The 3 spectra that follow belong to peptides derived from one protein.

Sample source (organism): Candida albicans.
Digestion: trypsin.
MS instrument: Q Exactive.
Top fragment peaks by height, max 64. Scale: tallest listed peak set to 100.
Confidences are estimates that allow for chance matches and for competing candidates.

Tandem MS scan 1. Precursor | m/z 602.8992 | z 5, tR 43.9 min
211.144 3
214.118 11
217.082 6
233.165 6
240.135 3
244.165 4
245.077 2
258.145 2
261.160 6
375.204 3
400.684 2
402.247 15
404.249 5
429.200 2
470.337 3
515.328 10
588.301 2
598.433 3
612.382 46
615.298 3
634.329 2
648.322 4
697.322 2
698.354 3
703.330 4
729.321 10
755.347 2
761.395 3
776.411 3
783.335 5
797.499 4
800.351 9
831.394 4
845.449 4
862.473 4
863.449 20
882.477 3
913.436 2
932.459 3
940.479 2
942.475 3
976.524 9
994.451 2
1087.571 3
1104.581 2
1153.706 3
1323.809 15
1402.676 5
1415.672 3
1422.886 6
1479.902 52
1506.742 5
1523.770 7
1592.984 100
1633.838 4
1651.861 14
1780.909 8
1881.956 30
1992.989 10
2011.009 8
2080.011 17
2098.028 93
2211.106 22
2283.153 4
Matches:
1. LADEWNALSETEKQQYQISKEDKEK (99%)
Marked peaks:
211.144 3 ?
214.118 11 ?
217.082 6 int(SE)
233.165 6 ?
240.135 3 ?
244.165 4 ?
245.077 2 int(DE)
258.145 2 y2-H2O
261.160 6 ?
375.204 3 ?
400.684 2 ?
402.247 15 ?
404.249 5 y3
429.200 2 b4
470.337 3 ?
515.328 10 ?
588.301 2 ?
598.433 3 ?
612.382 46 ?
615.298 3 ?
634.329 2 y10++
648.322 4 y5
697.322 2 ?
698.354 3 y11++
703.330 4 ?
729.321 10 b6
755.347 2 ?
761.395 3 y19+++
776.411 3 y6
783.335 5 b7-NH3
797.499 4 ?
800.351 9 b7
831.394 4 b21+++
845.449 4 y7-H2O
862.473 4 ?
863.449 20 y7
882.477 3 ?
913.436 2 b8
932.459 3 y15-H2O++
940.479 2 ?
942.475 3 ?
976.524 9 y8
994.451 2 ?
1087.571 3 y9-NH3
1104.581 2 y9
1153.706 3 ?
1323.809 15 ?
1402.676 5 ?
1415.672 3 ?
1422.886 6 ?
1479.902 52 ?
1506.742 5 y12-NH3
1523.770 7 y12
1592.984 100 ?
1633.838 4 y13-H2O
1651.861 14 y13
1780.909 8 y14
1881.956 30 y15
1992.989 10 y16-H2O
2011.009 8 y16
2080.011 17 y17-H2O
2098.028 93 y17
2211.106 22 y18
2283.153 4 ?

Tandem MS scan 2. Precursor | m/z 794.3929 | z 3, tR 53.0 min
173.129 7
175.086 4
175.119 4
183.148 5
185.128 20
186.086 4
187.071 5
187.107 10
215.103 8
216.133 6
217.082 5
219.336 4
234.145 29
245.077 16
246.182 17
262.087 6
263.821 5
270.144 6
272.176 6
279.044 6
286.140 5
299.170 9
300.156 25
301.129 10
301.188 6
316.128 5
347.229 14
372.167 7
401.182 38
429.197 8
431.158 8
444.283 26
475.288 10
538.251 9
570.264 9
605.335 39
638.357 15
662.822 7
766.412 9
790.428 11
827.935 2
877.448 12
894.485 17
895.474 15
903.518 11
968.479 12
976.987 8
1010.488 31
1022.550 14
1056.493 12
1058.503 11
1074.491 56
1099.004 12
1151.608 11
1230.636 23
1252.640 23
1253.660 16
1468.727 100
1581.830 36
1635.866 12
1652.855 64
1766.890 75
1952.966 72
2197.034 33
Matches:
1. LADEWNALSETEKQQYQISK (99%)
Marked peaks:
173.129 7 ?
175.086 4 ?
175.119 4 ?
183.148 5 ?
185.128 20 b2
186.086 4 int(NA)
187.071 5 int(AD)
187.107 10 ?
215.103 8 ?
216.133 6 y2-H2O
217.082 5 int(SE)
219.336 4 ?
234.145 29 y2
245.077 16 int(DE)
246.182 17 ?
262.087 6 ?
263.821 5 ?
270.144 6 ?
272.176 6 ?
279.044 6 ?
286.140 5 ?
299.170 9 int(NAL)
300.156 25 b3
301.129 10 int(WN)
301.188 6 ?
316.128 5 int(EW)
347.229 14 y3
372.167 7 int(WNA)
401.182 38 ?
429.197 8 b4
431.158 8 int(DEW)
444.283 26 ?
475.288 10 y4
538.251 9 ?
570.264 9 ?
605.335 39 ?
638.357 15 y5
662.822 7 ?
766.412 9 y6
790.428 11 ?
827.935 2 ?
877.448 12 y7-NH3
894.485 17 ?
895.474 15 ?
903.518 11 ?
968.479 12 y16-NH3++
976.987 8 y16++
1010.488 31 ?
1022.550 14 y8
1056.493 12 ?
1058.503 11 ?
1074.491 56 ?
1099.004 12 ?
1151.608 11 y9
1230.636 23 ?
1252.640 23 y10
1253.660 16 ?
1468.727 100 y12
1581.830 36 y13
1635.866 12 ?
1652.855 64 y14
1766.890 75 y15
1952.966 72 y16
2197.034 33 y18

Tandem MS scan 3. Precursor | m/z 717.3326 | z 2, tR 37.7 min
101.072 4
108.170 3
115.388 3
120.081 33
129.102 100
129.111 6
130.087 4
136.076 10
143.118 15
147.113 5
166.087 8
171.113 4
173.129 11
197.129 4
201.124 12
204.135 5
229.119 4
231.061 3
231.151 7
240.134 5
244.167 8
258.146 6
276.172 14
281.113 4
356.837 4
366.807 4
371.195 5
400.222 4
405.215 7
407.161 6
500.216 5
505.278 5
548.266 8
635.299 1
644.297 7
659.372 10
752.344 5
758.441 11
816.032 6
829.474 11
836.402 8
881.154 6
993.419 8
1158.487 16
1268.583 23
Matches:
1. FKENYKVEDDF (99%)
Marked peaks:
101.072 4 ?
108.170 3 ?
115.388 3 ?
120.081 33 Imm-F
129.102 100 ?
129.111 6 ?
130.087 4 ?
136.076 10 Imm-Y
143.118 15 ?
147.113 5 ?
166.087 8 y1
171.113 4 ?
173.129 11 ?
197.129 4 ?
201.124 12 ?
204.135 5 ?
229.119 4 ?
231.061 3 ?
231.151 7 ?
240.134 5 ?
244.167 8 ?
258.146 6 ?
276.172 14 b2
281.113 4 y2
356.837 4 ?
366.807 4 ?
371.195 5 ?
400.222 4 ?
405.215 7 b3
407.161 6 ?
500.216 5 ?
505.278 5 int(NYKV)
548.266 8 ?
635.299 1 ?
644.297 7 ?
659.372 10 ?
752.344 5 y6
758.441 11 ?
816.032 6 ?
829.474 11 ?
836.402 8 ?
881.154 6 ?
993.419 8 ?
1158.487 16 y9
1268.583 23 b10

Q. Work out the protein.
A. Gcf1p (GCF1, Q59QB8).

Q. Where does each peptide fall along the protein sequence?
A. LADEWNALSETEKQQYQISK (189-208), LADEWNALSETEKQQYQISKEDKEK (189-213), FKENYKVEDDF (235-245).

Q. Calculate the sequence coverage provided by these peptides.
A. The sequence coverage is 36 of 245 residues, equal to 15%.